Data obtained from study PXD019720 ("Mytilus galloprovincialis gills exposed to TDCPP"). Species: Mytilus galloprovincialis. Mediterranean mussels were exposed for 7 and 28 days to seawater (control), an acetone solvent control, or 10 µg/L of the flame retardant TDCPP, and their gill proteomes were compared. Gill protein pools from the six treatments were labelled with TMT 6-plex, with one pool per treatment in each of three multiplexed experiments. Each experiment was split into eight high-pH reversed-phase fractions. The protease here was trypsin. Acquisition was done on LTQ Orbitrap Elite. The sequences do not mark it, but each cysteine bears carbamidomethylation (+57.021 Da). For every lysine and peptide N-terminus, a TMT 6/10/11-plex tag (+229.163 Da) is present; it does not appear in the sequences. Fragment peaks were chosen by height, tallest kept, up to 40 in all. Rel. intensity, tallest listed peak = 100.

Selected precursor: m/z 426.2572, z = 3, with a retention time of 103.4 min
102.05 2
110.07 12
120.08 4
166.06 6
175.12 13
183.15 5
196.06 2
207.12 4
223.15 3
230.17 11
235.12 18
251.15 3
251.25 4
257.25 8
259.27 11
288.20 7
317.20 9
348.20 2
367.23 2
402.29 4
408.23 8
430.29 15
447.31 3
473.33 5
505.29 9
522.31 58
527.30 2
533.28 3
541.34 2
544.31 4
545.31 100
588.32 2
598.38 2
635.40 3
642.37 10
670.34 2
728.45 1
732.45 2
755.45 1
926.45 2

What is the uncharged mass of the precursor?
Mass (neutral) 1275.750 Da, computed as (m/z − 1.00728) × 3.

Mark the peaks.
- 175.12: y1 +R
- 288.20: y2 +L
- 522.31: y4 +PH
- 635.40: y5 +L
- 732.45: y6 +P
- 317.20: b1 +S
- 430.29: b2 +L
- 545.31: b3 +D
- 642.37: b4 +P
- 755.45: b5 +L
- 408.23: y3-NH3
- 505.29: y4-NH3
- 527.30: b3-H2O
- 402.29: a2
- 207.12: int(PH-CO)
- 223.15: int(HL-CO)
- 235.12: int(PH)
- 251.15: int(HL)
- 348.20: int(LPH)
- 110.07: imm(H)
- 230.17: cleaved tag

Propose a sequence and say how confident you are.
SLDPLPHLR
Reliability: confident, 99%

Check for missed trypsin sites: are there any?
No missed sites.